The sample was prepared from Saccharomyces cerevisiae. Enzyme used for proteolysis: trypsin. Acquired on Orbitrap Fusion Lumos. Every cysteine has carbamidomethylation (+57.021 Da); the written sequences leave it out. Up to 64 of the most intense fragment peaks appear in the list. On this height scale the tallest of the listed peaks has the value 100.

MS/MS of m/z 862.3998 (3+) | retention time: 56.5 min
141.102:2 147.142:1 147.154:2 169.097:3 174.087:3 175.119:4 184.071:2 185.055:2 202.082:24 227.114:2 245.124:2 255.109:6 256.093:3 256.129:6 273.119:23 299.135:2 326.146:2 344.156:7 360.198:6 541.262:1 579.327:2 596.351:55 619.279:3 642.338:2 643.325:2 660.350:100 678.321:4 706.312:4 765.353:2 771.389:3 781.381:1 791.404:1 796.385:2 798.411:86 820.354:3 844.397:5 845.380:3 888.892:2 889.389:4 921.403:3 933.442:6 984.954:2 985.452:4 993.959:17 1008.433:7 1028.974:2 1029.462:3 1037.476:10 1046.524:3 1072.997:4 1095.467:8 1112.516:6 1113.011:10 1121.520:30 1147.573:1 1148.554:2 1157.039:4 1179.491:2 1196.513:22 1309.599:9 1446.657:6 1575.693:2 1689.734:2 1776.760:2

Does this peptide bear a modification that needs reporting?
Nope.

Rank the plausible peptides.
NSAAPASPLSNEHITSSTNSGSDANR 99%

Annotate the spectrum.
AP-28 internal at 141.102, AP internal at 169.097, a2 at 174.087, y1 at 175.119, b2-18 at 184.071, b2-17 at 185.055, b2 at 202.082, a3 at 245.124, b3-18 at 255.109, b3-17 at 256.093, PAS internal at 256.129, b3 at 273.119, b4-18 at 326.146, b4 at 344.156, y3 at 360.198, PLSNE internal at 541.262, y6 at 619.279, b8-18 at 678.321, y7 at 706.312, b9-18 at 791.404, y8 at 820.354, y16^2 at 845.380, y17^2 at 888.892, y17^2 13C at 889.389, y9 at 921.403, y19-18^2 at 984.954, y19-17^2 at 985.452, y19^2 at 993.959, y10 at 1008.433, y20^2 at 1037.476, y21^2 at 1072.997, y11 at 1095.467, y22-18^2 at 1112.516, y22-17^2 at 1113.011, y22^2 at 1121.520, y23^2 at 1157.039, y12-17 at 1179.491, y12 at 1196.513, y13 at 1309.599, y14 at 1446.657, y15 at 1575.693, y16 at 1689.734, y17 at 1776.760

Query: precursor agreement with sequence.
+1.0 ppm, based on a calculated m/z of 862.3989.

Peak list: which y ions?
y1, y3, y6, y7, y8, y9, y10, y11, y12, y13, y14, y15, y16, y17, y19, y20, y21, y22 and y23.

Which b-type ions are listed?
b2, b3 and b4.

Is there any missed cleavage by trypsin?
No missed cleavages.